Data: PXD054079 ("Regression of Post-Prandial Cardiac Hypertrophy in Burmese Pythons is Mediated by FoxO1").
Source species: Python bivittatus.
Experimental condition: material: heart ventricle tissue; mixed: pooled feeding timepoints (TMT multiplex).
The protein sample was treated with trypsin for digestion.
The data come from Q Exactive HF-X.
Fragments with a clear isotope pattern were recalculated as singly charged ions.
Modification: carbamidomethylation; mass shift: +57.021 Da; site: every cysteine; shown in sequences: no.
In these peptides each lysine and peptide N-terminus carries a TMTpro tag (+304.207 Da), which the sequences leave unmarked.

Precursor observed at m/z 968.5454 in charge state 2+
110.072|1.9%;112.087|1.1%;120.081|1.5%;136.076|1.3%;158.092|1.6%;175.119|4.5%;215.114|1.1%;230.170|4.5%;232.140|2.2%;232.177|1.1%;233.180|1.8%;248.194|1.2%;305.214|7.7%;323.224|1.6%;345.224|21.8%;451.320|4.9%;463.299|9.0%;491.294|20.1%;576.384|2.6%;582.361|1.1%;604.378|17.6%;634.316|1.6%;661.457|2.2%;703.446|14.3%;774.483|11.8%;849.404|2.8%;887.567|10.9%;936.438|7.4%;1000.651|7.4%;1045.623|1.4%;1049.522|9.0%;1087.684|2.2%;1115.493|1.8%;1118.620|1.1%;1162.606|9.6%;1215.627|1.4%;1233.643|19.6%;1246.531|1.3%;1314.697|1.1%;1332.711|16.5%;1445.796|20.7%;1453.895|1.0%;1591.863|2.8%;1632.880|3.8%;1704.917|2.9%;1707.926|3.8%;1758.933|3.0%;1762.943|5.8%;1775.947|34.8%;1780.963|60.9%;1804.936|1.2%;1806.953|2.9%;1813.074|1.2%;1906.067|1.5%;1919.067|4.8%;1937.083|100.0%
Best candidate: WLVALLSSQSSDLGR
Match confidence: very high
Modified residues: only the fixed ones | Elemental formula: C80[13C]7H143N21[15N]2O26 | Calculated mass: 1935.0750 Da | Precursor mass error: +0.6 ppm | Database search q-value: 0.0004 | Source protein: Malonyl-CoA decarboxylase, mitochondrial (MLYCD, A0A9F2R1A9) | Location: 237-251 | Measured neutral mass: 1935.076 Da
Peak annotations: 175.119 (y1), 232.140 (y2), 345.224 (y3), 634.316 (y6), 849.404 (y8), 936.438 (y9), 1049.522 (y10), 1162.606 (y11), 1233.643 (y12), 1332.711 (y13), 1445.796 (y14), 491.294 (b1), 604.378 (b2), 703.446 (b3), 774.483 (b4), 887.567 (b5), 1000.651 (b6), 1087.684 (b7), 1591.863 (b12), 158.092 (y1-NH3), 215.114 (y2-NH3), 1215.627 (y12-H2O), 1314.697 (y13-H2O), 463.299 (a1), 576.384 (a2), 112.087 (immonium R-NH3), 305.214 (intact tag)